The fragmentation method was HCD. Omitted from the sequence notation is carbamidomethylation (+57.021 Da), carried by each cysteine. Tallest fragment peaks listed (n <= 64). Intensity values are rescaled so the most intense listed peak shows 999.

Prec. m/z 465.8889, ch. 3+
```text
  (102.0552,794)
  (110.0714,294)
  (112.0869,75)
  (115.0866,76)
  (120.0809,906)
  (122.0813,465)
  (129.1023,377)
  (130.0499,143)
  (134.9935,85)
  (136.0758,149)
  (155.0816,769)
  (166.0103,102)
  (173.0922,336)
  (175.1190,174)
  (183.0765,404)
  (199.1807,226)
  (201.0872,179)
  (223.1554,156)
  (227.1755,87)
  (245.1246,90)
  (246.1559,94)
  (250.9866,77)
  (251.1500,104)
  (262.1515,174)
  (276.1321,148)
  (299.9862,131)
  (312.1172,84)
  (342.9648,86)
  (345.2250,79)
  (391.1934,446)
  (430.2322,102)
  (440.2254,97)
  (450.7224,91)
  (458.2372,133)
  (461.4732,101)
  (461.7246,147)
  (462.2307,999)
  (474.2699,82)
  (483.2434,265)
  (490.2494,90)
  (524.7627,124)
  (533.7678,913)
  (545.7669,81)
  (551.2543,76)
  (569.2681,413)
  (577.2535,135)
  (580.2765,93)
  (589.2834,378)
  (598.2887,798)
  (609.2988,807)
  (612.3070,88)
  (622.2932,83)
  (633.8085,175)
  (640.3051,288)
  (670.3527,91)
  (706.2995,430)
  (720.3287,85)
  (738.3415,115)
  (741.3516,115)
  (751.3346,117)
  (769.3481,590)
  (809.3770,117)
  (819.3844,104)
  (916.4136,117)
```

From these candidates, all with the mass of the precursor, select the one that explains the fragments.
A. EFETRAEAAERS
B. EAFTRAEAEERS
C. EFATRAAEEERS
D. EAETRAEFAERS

Option D. The counts of b and y ions that match are 4 for A, 7 for B, 5 for C and 11 for D.

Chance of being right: 99%
Fragment ions:
ion	m/z
y2	262.1515
y3	391.1934
y4	462.2307
y5	609.2988
y6	738.3415
y7	809.3770
y8(2+)	483.2434
y9(2+)	533.7678
y10(2+)	598.2887
y11(2+)	633.8085
b2	201.0872
y2-NH3	245.1246
y6-H2O	720.3287
y9-H2O(2+)	524.7627
y10-H2O(2+)	589.2834
b2-H2O	183.0765
b3-H2O	312.1172
b5-H2O	569.2681
b6-H2O	640.3051
b7-H2O	769.3481
b8-H2O	916.4136
a1	102.0552
a2	173.0922
internal AETR	458.2372
imm. R-NH3	112.0869
imm. F	120.0809